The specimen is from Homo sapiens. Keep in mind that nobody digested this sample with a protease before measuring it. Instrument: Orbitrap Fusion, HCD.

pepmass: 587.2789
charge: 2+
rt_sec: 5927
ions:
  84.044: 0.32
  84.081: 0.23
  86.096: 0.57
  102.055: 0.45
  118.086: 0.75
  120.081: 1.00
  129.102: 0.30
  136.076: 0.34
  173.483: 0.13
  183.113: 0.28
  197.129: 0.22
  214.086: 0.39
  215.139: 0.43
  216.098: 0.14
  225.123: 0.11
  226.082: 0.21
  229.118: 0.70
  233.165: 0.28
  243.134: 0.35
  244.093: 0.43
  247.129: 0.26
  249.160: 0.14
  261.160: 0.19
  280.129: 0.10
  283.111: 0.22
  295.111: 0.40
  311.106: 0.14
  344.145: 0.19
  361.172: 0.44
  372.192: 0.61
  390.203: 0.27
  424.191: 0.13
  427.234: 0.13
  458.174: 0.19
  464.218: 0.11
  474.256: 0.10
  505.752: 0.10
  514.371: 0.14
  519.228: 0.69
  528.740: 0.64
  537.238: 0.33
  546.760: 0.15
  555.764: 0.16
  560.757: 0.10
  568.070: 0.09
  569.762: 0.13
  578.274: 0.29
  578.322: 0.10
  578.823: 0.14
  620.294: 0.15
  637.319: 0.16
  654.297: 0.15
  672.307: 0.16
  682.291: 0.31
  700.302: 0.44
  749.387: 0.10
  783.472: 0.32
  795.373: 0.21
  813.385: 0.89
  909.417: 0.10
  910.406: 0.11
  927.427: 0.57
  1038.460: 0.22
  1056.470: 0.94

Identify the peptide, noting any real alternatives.
ELFM(ox)YLNEV
ID confidence: 99%

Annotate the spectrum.
Imm-E-H2O 84.044; Imm-L/I 86.096; a1 102.055; y1 118.086; Imm-F 120.081; Imm-Y 136.076; a2 215.139; internal NE-CO 216.098; b2-H2O 225.123; internal NE-H2O 226.082; y2-H2O 229.118; internal LF-CO 233.165; b2 243.134; internal NE 244.093; y2 247.129; internal LF 261.160; internal M(ox)Y-CO 283.111; internal FM(ox) 295.111; internal M(ox)Y 311.106; y3-NH3 344.145; y3 361.172; b3-H2O 372.192; b3 390.203; internal M(ox)YL 424.191; internal FM(ox)Y 458.174; y4 474.256; b4-H2O 519.228; b4 537.238; p-H2O^2 578.274; y5-NH3 620.294; y5 637.319; a5 672.307; b5-H2O 682.291; b5 700.302; b6-CH4SO 749.387; b6-H2O 795.373; b6 813.385; b7-H2O 909.417; b7-NH3 910.406; b7 927.427; b8-H2O 1038.460; b8 1056.470

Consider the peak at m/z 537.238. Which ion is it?
m/z 537.238: b4, the first 4 residues (ELFM), charge 1+.